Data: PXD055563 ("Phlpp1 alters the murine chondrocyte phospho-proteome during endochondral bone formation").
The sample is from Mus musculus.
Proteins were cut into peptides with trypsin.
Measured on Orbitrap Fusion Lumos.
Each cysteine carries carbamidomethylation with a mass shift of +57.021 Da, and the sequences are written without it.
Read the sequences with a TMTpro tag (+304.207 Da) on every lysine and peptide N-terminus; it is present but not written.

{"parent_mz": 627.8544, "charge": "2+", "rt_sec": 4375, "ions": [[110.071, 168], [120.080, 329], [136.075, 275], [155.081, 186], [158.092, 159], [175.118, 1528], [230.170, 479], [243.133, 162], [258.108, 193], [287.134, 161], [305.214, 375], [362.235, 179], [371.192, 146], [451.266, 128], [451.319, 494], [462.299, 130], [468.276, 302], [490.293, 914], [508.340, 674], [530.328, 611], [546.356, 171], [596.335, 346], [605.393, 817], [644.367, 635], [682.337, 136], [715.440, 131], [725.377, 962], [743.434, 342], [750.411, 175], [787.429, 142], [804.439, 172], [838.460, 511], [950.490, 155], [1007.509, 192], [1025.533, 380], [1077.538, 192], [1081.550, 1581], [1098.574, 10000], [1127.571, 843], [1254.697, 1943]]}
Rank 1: YQELLER [very high]
Monoisotopic mass: 1253.6940 Da
Mass error: +0.2 ppm
Share of listed intensity explained: 27%
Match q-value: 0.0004
Protein: Polyadenylate-binding protein-interacting protein 1 (Paip1, Q8VE62)
Residues: 344-350
Observed mass: 1253.694 Da
Identified fragments:
136.075,imm(Y)
158.092,y1-NH3
175.118,y1
287.134,y2-NH3
305.214,tag ion
468.276,b1
530.328,y4
596.335,b2
725.377,b3
787.429,y6
838.460,b4
1254.697,precursor